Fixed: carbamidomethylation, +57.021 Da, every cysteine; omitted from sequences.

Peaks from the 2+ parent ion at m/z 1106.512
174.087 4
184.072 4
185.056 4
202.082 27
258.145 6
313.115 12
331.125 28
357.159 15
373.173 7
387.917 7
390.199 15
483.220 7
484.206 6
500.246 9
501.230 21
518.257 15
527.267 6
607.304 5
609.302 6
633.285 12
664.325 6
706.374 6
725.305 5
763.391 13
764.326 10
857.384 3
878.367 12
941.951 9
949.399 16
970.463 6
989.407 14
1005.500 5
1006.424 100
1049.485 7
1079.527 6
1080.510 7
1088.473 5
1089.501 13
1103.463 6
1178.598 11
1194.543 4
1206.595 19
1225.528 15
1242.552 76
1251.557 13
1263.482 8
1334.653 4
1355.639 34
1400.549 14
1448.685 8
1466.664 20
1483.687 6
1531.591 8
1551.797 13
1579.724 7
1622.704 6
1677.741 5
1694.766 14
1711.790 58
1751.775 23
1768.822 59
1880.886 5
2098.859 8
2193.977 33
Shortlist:
  NSELGPMQLHVGANMDQNEK [confident, 99%]
Theoretical neutral mass: 2211.0049 Da | Explained intensity: 78% | Bond coverage: 15 of 19 | Neutral mass: 2211.009 Da | Order taken from the database: P6-M7, H10-V11, N18-K20
What each peak is:
174.087 4 a2
184.072 4 b2-H2O
185.056 4 b2-NH3
202.082 27 b2
258.145 6 y2-H2O
313.115 12 b3-H2O
331.125 28 b3
357.159 15 int(PMQ)
373.173 7 y3-NH3
387.917 7 none
390.199 15 y3
483.220 7 b5-H2O
484.206 6 b5-NH3
500.246 9 y4-H2O
501.230 21 b5
518.257 15 y4
527.267 6 none
607.304 5 int(PMQLH)
609.302 6 none
633.285 12 y5
664.325 6 none
706.374 6 int(PMQLHV)
725.305 5 none
763.391 13 none
764.326 10 y6
857.384 3 b8
878.367 12 y7
941.951 9 none
949.399 16 y8
970.463 6 b9
989.407 14 y9-NH3
1005.500 5 none
1006.424 100 y9
1049.485 7 y19++
1079.527 6 none
1080.510 7 none
1088.473 5 y10-NH3
1089.501 13 none
1103.463 6 none
1178.598 11 a11
1194.543 4 none
1206.595 19 b11
1225.528 15 y11-NH3
1242.552 76 y11
1251.557 13 none
1263.482 8 none
1334.653 4 b13
1355.639 34 y12
1400.549 14 none
1448.685 8 b14
1466.664 20 y13-NH3
1483.687 6 y13
1531.591 8 none
1551.797 13 none
1579.724 7 b15
1622.704 6 none
1677.741 5 b16-NH3
1694.766 14 b16
1711.790 58 y15
1751.775 23 y16-NH3
1768.822 59 y16
1880.886 5 none
2098.859 8 none
2193.977 33 none

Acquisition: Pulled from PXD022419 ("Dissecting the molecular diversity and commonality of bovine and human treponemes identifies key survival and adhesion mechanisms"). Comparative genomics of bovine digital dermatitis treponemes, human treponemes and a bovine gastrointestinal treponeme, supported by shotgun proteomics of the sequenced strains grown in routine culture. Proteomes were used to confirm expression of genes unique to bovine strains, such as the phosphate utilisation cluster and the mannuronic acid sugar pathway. Conditions of this sample: organism: Treponema phagedenis; material: cell pellet. The sample was digested using trypsin. What were the spectra measured on? Q Exactive.